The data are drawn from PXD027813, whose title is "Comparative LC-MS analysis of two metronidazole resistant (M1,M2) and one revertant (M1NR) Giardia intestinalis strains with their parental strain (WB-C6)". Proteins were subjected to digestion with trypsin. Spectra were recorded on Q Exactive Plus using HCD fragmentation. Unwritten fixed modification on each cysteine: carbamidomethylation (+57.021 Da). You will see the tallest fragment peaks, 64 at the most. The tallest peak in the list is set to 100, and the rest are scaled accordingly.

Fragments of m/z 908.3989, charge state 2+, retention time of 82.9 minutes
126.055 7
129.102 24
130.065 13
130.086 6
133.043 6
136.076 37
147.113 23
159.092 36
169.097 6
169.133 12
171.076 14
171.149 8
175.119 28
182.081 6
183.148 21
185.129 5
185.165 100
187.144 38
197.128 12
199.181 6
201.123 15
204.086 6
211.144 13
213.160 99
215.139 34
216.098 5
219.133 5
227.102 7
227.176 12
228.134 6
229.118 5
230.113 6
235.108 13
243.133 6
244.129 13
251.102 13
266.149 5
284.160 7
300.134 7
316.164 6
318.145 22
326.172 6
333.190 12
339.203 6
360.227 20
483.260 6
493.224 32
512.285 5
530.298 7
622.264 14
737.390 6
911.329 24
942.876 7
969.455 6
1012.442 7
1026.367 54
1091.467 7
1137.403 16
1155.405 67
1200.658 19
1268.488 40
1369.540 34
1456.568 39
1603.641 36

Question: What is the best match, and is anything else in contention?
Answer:
* IVFSTLEDCEECWK [confident, 99%]

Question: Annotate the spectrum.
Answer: 129.102 -> y1-H2O; 130.086 -> y1-NH3; 133.043 -> immonium C(cam); 147.113 -> y1; 159.092 -> immonium W; 185.165 -> a2; 187.144 -> internal-TL-CO; 197.128 -> internal-TL-H2O; 213.160 -> b2; 215.139 -> internal-TL; 235.108 -> internal-FS; 243.133 -> internal-LE; 316.164 -> y2-NH3; 333.190 -> y2; 360.227 -> b3; 493.224 -> y3; 530.298 -> b5-H2O; 622.264 -> y4; 911.329 -> y6; 1026.367 -> y7; 1137.403 -> y8-H2O; 1155.405 -> y8; 1268.488 -> y9; 1369.540 -> y10; 1456.568 -> y11; 1603.641 -> y12

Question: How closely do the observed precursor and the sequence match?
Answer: Calculation gives m/z 908.4000, hence an error of -1.3 ppm.

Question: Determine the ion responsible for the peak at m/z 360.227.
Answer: Ion: b3. m/z: 360.227. Corresponds to the first 3 residues (IVF), charge 1+.